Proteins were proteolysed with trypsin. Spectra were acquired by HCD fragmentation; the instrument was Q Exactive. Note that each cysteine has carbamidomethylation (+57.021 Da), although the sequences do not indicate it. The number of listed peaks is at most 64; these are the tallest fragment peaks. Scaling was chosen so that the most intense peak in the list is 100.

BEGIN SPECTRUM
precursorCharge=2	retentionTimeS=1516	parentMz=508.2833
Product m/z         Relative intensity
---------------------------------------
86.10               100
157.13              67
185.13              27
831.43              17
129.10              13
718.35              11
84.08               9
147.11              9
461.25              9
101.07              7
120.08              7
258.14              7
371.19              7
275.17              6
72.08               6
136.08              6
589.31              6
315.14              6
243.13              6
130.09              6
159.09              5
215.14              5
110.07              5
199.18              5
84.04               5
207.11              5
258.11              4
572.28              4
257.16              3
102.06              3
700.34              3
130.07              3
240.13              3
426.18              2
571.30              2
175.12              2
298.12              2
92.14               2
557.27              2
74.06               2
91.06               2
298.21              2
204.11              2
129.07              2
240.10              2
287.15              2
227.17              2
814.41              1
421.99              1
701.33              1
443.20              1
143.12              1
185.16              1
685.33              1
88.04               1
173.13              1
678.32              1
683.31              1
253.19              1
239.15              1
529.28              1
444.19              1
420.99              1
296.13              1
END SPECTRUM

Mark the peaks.
84.04 Imm-E-H2O | 84.08 Imm-K-NH3 | 86.10 Imm-L/I | 101.07 Imm-Q | 102.06 Imm-E | 129.10 y1-H2O+ | 130.09 y1-NH3+ | 147.11 y1+ | 157.13 a2+ | 159.09 Imm-W | 185.13 b2+ | 199.18 LL-CO internal | 215.14 LE-CO internal | 227.17 LL internal | 240.10 EQ-H2O internal | 243.13 LE internal | 257.16 y2-H2O+ | 258.11 EQ internal | 258.14 y2-NH3+ | 275.17 y2+ | 287.15 QW-CO internal | 298.21 b3+ | 315.14 QW internal | 371.19 LEQ internal | 426.18 EQW-H2O internal | 443.20 QWQ internal | 444.19 EQW internal | 461.25 y3+ | 557.27 LEQW internal | 571.30 y4-H2O+ | 572.28 y4-NH3+ | 589.31 y4+ | 700.34 y5-H2O+ | 718.35 y5+ | 814.41 y6-NH3+ | 831.43 y6+

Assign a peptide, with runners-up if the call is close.
ALLEQWQK
Chance of being right: 99%
Other possibilities: none

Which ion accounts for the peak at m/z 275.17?
The peak at m/z 275.17 comes from y2+, that is, the last 2 residues (QK), charge 1+.

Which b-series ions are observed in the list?
b2 and b3.

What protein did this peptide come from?
SEC-C domain-containing protein (RIL182_01641, C7G7Y5), residues 2 to 9.